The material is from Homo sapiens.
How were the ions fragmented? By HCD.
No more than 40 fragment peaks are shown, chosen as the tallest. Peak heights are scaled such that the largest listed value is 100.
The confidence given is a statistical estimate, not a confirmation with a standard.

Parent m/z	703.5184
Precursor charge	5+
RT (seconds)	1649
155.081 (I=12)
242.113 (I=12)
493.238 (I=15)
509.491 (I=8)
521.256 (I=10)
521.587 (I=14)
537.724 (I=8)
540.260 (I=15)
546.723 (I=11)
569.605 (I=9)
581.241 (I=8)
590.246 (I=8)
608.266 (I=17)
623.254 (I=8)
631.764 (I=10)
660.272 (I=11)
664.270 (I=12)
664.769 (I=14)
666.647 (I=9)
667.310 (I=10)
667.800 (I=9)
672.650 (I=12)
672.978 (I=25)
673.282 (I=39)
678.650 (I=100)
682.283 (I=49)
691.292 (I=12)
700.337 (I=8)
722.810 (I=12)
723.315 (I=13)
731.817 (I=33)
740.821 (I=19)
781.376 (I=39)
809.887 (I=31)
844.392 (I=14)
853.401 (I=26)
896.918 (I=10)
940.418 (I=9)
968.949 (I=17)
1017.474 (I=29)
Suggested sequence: (+42.01)-SGSGTHSHGNQSTTVPGSSSGPLQNHQHVDSSSGR
Confidence: probable, 90%
Close rivals: none
Mods: acetylation on the N-terminus | Chemical formula: C139H217N51O57 | Theoretical neutral mass: 3512.5649 Da | Precursor error: -2.7 ppm | Protein: AMMECR1-like protein (AMMECR1L, Q6DCA0) | Taxon: Homo sapiens | Neutral mass: 3512.556 Da | Stretches of unproven order: S1-Q11, P22-Q27, H28-V29, S31-R35
Matched peaks: [(678.650, "y20³⁺"), (682.283, "b14-H2O²⁺"), (781.376, "y14²⁺"), (731.817, "b15-H2O²⁺"), (809.887, "y15²⁺"), (1017.474, "y20²⁺"), (853.401, "y16²⁺"), (740.821, "b15²⁺"), (968.949, "y19²⁺"), (608.266, "y6"), (540.260, "y15³⁺"), (493.238, "y5"), (521.587, "y14³⁺ isotope"), (844.392, "y8"), (155.081, "internal PG"), (242.113, "internal PGS"), (691.292, "b14²⁺"), (546.723, "b11²⁺"), (667.310, "y12-H2O²⁺"), (521.256, "y14³⁺"), (896.918, "y17²⁺"), (631.764, "b13-H2O²⁺"), (667.800, "y12-NH3²⁺"), (940.418, "y18²⁺"), (581.241, "b12-H2O²⁺"), (537.724, "b11-H2O²⁺"), (590.246, "b12²⁺")]